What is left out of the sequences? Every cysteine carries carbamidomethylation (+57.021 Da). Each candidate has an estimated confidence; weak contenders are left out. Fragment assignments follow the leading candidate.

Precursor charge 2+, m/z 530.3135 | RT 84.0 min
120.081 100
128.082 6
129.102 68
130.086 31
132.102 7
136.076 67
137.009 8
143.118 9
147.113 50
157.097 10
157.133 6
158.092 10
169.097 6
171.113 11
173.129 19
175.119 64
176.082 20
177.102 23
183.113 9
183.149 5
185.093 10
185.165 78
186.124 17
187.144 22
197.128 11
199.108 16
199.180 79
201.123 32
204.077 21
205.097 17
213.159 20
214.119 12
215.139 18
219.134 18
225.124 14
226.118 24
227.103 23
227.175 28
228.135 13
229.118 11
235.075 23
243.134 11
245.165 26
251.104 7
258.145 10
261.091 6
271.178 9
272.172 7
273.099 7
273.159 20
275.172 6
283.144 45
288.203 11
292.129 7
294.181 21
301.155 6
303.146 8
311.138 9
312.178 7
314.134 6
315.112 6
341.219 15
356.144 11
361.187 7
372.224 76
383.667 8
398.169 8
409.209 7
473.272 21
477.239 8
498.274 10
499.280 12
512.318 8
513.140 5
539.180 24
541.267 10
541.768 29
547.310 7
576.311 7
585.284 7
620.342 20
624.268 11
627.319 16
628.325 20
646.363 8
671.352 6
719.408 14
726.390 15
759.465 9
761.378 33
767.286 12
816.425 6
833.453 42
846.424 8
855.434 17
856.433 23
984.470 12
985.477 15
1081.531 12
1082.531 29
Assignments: 120.081 is imm(F) | 129.102 is y1-H2O | 130.086 is y1-NH3 | 147.113 is y1 | 199.180 is a2 | 227.175 is b2 | 228.135 is y4-H2O(2+) | 258.145 is y2-NH3 | 275.172 is y2 | 341.219 is b3 | 361.187 is NVF internal | 372.224 is y3 | 473.272 is y4 | 620.342 is y5 | 719.408 is y6 | 816.425 is y7-NH3 | 833.453 is y7
Proposed sequence: LLNVFTPQK - firm, 99%
Precursor mass error: +0.0 ppm | Bonds covered: 7 of 8 | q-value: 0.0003 | Peptide ends: one end was not made by the enzyme

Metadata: The sample under study is from Homo sapiens. Sample details: strain: MOLM-14; material: cells; genotype: NRAS G12C; extract: multiplexed kinase inhibitor bead enrichment. Proteins were proteolysed with trypsin. Instrument used: Q Exactive HF. Fragmentation used: HCD.